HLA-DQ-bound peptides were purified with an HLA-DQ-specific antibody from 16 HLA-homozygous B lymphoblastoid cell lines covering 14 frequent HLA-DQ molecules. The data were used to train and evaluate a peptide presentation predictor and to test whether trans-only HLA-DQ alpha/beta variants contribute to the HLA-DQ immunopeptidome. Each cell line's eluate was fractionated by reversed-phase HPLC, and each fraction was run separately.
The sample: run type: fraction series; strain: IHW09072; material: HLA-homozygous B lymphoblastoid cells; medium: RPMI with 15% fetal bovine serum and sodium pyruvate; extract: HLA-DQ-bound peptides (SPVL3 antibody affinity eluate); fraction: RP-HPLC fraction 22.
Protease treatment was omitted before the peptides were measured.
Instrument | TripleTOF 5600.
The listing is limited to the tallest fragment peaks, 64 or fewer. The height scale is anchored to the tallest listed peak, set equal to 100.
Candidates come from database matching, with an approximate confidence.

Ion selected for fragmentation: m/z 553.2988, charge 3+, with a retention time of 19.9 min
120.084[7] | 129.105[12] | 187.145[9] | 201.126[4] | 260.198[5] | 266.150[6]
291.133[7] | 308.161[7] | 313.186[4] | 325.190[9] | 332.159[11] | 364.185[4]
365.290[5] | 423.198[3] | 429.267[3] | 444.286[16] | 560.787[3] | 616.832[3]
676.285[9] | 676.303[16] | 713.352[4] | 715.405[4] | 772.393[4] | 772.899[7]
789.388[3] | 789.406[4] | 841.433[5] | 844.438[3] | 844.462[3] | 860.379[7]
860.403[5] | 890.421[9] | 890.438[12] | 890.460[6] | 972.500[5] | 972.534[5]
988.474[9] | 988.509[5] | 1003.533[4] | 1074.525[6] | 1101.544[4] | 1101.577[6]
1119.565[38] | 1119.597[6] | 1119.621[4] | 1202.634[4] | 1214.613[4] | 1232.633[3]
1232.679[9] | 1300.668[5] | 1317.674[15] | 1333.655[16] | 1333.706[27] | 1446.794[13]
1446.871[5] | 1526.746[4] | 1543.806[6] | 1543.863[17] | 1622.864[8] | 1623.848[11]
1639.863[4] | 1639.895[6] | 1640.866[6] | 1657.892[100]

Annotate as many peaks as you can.
1657.892 is precursor, 1119.565 is y9, 1333.706 is y11, 1543.863 is y13, 444.286 is y4, 1446.794 is y12, 325.190 is b3, 1232.679 is y10, 308.161 is b3-NH3, 1101.577 is y9-H2O, 260.198 is y2, 972.500 is y8, 313.186 is internal PSK, 1214.613 is b10, 715.405 is y6, 844.462 is y7, 616.832 is y10++

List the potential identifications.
{"NPITIFQERDPSKI": "99%"}

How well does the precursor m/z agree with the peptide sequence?
Theory gives m/z 553.3018; the error is then -5.4 ppm.

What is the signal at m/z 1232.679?
m/z 1232.679 is y10: the last 10 residues (IFQERDPSKI), charge 1+.